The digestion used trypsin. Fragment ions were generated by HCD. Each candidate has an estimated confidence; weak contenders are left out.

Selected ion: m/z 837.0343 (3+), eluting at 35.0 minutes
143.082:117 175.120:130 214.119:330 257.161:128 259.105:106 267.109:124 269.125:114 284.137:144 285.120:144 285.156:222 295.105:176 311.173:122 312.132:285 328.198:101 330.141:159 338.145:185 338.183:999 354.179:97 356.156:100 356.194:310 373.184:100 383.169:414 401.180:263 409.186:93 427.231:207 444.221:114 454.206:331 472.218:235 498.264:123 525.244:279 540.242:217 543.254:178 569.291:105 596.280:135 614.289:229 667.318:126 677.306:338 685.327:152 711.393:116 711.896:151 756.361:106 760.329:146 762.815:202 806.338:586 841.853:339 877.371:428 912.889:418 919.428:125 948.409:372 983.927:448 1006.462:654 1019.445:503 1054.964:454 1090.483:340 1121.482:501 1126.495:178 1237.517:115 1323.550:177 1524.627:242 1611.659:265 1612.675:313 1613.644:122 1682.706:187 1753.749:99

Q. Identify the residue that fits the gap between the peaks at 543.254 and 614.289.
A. The gap comes to 71.035. The residue that fits is alanine (A), residue mass 71.037.

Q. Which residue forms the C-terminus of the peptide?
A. The residue is arginine (R).

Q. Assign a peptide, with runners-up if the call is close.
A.
- GGGSAAAAAAAAASGGSSDN(+0.98)SIEHSDYR 0.99

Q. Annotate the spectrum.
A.
  143.08 AA internal
  175.12 y1
  214.12 AAA internal
  259.11 b4
  267.11 EH internal
  285.16 AAAA internal
  312.13 b5-H2O
  330.14 b5
  338.18 y2
  373.18 a6
  383.17 b6-H2O
  401.18 b6
  444.22 a7
  454.21 b7-H2O
  472.22 b7
  525.24 b8-H2O
  540.24 y4
  543.25 b8
  596.28 b9-H2O
  614.29 b9
  667.32 b10-H2O
  677.31 y5
  685.33 b10
  756.36 b11
  762.82 y14(2+)
  806.34 y6
  841.85 y16(2+)
  877.37 y17(2+)
  912.89 y18(2+)
  919.43 y7
  948.41 y19(2+)
  983.93 y20(2+)
  1006.46 y8
  1019.45 y21(2+)
  1054.96 y22(2+)
  1090.48 y23(2+)
  1121.48 y9
  1323.55 y11
  1524.63 y14
  1611.66 y15
  1612.68 y15+i
  1682.71 y16
  1753.75 y17

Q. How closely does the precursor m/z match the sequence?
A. Calculated m/z 837.0322 implies an error of +2.5 ppm.

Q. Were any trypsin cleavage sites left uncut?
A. None.

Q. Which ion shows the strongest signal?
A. Assignment for m/z 338.183: y2, i.e. the last 2 residues (YR), charge 1+.